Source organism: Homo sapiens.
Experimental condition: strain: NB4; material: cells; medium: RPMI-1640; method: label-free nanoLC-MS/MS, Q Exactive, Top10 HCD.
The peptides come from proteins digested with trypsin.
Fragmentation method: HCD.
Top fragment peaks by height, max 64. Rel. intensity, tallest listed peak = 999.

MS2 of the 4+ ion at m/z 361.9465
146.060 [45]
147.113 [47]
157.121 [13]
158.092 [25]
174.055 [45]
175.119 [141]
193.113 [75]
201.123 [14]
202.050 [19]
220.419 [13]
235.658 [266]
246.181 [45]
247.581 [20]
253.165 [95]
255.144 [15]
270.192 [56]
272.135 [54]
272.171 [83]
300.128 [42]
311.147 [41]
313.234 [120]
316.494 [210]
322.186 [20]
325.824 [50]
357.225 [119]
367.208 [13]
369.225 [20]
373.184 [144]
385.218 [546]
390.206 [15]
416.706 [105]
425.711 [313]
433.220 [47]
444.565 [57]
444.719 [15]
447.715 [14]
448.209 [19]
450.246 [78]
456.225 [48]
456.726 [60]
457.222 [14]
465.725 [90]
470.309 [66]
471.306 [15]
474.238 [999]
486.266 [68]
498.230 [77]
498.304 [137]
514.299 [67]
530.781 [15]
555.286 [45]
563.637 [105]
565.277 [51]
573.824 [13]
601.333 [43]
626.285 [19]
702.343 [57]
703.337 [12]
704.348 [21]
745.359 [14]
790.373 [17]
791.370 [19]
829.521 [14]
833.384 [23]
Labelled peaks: 158.092 y1-NH3, 175.119 y1, 193.113 b3^2, 253.165 b2-NH3, 270.192 b2, 272.135 RD internal, 316.494 y7^3, 322.186 y2, 357.225 a3, 367.208 b3-H2O, 385.218 b3, 416.706 y6-H2O^2, 425.711 y6^2, 433.220 y3-NH3, 444.565 y10^3, 450.246 y3, 465.725 y7-NH3^2, 470.309 a4, 474.238 y7^2, 498.230 PERD internal, 498.304 b4, 530.781 y8^2, 565.277 y4, 626.285 PERDQ internal, 704.348 y5-NH3, 833.384 y6-NH3
Top hit: LRDLPERDQFR (firm, 99%)
Modified residues: none; Chemical formula: C62H101N21O19; Theoretical neutral mass: 1443.7583 Da; Matched intensity: 67%; Backbone bonds with an ion: 9 of 10